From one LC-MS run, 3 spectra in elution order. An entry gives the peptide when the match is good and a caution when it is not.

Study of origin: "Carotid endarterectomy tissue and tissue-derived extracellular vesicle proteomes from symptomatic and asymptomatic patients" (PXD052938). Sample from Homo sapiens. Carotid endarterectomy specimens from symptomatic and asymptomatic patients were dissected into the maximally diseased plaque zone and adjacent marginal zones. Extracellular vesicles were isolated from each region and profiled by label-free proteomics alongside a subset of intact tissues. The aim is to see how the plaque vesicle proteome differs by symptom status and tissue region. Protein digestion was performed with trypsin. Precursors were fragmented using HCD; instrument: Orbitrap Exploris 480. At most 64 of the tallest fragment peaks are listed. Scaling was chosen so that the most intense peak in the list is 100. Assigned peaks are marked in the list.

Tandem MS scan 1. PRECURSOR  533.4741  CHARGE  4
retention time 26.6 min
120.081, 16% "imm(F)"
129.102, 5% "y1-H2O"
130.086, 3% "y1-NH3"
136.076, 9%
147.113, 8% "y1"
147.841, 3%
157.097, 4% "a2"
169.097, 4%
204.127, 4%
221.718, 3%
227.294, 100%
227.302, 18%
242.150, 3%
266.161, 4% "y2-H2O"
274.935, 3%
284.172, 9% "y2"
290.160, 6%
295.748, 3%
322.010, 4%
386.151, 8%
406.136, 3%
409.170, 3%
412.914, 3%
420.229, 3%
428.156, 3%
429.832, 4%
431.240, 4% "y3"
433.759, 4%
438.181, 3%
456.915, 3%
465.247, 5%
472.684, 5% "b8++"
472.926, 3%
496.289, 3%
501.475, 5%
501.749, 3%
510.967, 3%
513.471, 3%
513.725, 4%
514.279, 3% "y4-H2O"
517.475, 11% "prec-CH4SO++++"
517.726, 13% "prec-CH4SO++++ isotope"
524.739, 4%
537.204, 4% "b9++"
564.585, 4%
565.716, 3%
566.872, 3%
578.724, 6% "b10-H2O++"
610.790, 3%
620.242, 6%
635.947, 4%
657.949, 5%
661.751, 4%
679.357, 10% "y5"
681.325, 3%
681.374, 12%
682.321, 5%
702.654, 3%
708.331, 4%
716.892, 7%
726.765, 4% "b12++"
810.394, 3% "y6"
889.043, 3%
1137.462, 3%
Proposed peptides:
1. PSQM[+31.9898]EHAMETM[+15.9949]MFTFHK 0.20
2. PSQMEHAM[+31.9898]ETM[+15.9949]MFTFHK 0.15
3. anything else 0.65

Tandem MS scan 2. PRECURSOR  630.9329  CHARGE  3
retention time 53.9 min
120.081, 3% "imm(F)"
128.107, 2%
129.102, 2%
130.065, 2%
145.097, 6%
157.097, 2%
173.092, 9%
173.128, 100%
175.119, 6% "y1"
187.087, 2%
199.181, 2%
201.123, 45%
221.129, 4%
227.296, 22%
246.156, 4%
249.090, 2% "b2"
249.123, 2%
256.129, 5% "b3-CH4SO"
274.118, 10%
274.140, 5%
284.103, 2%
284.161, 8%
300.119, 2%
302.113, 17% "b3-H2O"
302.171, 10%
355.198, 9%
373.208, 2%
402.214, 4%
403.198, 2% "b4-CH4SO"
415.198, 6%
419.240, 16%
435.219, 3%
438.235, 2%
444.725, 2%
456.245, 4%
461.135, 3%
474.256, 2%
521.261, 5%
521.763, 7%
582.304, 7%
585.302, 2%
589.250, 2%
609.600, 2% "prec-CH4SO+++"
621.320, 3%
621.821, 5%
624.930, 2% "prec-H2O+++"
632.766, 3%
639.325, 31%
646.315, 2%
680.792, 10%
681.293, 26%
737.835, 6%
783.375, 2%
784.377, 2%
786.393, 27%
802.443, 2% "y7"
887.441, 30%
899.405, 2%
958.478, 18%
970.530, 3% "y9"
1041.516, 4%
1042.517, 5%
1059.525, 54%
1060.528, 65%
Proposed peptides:
1. M[+15.9949]TAFDADDPATDNALLR plus a calcium ion in place of two protons (+37.947 Da), site not determined 0.25
2. anything else 0.75

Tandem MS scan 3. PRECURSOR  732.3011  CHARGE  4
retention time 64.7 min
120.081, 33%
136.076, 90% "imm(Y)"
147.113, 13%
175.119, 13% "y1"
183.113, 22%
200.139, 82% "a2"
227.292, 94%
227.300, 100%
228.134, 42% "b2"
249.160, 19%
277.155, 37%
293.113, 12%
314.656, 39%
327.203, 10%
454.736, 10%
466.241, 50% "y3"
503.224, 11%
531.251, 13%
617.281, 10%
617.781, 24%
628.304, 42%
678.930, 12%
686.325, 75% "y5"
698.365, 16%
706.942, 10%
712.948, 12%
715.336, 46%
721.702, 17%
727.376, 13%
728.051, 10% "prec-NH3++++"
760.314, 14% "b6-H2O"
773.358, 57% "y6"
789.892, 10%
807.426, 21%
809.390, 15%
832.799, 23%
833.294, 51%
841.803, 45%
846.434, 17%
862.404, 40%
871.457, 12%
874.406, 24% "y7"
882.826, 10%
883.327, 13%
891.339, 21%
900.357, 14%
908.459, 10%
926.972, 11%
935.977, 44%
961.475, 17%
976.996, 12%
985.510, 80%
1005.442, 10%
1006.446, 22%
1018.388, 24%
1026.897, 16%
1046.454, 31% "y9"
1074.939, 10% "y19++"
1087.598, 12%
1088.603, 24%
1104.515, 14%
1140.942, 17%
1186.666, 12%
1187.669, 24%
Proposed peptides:
1. QVYEEEYGSSLEDDVVGDTSGYYQR with a calcium ion in place of two protons (+37.947 Da); the site is not settled 0.40
2. anything else 0.60